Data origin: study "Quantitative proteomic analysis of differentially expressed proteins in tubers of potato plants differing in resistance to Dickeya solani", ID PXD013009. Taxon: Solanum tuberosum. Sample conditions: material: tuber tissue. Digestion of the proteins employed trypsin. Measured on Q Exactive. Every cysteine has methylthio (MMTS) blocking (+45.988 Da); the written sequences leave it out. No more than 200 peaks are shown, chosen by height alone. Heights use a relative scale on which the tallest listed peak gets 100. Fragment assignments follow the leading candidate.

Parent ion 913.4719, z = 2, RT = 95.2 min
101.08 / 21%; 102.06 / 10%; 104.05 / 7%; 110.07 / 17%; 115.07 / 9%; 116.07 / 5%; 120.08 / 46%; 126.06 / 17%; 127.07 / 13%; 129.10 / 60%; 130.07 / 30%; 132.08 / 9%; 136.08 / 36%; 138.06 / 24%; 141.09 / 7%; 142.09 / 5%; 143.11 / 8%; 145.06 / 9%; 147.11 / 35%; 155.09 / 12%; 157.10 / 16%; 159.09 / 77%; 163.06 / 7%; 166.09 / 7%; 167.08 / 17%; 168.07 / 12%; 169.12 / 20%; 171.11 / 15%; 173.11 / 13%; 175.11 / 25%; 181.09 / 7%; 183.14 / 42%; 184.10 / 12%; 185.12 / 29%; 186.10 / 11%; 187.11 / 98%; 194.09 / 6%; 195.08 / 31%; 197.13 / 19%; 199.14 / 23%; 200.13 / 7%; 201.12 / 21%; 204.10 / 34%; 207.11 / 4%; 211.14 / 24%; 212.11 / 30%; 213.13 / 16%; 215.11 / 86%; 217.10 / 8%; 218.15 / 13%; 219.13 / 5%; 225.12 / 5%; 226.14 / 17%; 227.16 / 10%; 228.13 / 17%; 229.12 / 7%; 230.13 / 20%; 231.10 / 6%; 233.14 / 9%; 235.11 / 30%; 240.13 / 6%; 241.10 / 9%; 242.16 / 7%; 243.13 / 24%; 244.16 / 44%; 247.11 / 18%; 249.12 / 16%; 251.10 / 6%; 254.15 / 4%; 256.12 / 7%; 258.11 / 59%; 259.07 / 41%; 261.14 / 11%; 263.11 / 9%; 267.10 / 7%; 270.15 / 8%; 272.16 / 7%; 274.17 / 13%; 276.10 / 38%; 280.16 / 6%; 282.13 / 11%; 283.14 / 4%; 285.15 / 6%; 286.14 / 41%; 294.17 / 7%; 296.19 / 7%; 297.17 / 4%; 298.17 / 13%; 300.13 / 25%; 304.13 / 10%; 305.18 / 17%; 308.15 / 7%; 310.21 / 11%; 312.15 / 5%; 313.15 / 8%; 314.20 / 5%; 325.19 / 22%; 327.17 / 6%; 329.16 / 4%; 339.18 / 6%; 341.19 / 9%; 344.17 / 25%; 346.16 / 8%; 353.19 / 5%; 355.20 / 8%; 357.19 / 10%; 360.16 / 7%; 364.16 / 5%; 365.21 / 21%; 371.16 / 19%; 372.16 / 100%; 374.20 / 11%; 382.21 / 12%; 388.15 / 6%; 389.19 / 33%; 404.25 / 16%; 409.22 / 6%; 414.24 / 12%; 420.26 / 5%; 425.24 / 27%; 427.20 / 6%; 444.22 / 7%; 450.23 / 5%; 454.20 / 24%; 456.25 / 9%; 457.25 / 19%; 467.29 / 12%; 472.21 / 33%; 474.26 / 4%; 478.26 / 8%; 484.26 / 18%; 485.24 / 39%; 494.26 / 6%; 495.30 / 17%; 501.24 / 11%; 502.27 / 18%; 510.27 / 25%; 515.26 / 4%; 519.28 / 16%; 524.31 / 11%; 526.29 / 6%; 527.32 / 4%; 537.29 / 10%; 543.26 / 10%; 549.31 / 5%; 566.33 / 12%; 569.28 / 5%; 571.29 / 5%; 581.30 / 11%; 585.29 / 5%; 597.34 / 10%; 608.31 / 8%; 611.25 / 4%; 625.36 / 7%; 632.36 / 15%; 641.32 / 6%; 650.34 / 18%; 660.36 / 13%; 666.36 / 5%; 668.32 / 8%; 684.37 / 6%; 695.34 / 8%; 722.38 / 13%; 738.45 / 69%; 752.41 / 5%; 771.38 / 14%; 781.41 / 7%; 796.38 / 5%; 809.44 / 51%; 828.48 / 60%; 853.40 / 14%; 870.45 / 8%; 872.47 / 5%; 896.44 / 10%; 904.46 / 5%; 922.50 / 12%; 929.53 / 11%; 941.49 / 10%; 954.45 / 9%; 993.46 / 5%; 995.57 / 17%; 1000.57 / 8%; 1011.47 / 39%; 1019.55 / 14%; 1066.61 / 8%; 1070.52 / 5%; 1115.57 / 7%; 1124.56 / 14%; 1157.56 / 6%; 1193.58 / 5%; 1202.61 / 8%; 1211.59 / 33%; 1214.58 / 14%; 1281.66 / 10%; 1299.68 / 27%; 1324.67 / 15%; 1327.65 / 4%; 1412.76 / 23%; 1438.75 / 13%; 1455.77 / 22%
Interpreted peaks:
147.11	y1
218.15	y2
494.26	y4
581.30	y5
695.34	y6
796.38	y7
853.40	y8
427.20	y8 2+
954.45	y9
1011.47	y10
1124.56	y11
1211.59	y12
1324.67	y13
276.10	b2
389.19	b3
502.27	b4
993.46	y10-H2O
1193.58	y12-H2O
259.07	b2-NH3
325.19	b3-CH4SO
372.16	b3-NH3
484.26	b4-H2O
485.24	b4-NH3
597.34	b5-H2O
684.37	b6-H2O
904.46	precursor-H2O 2+
104.05	immonium M
120.08	immonium F
Leading candidate: QM[Oxidation]LLLSLGTGTNSEFAK
Posterior probability: 0.99
Formula: C79H132N20O27S
Calculated mass: 1824.9292 Da
Precursor mass error: +0.1 ppm
Cleavages seen: 14 of 16
Source protein: Probable inactive patatin-3-Kuras 1 (pat3-k1, Q3YJS9)
Position in protein: 240-256
Protein's organism: Solanum tuberosum
Observed mass: 1824.929 Da
Stretches of unproven order: Q1-M2, E14-F15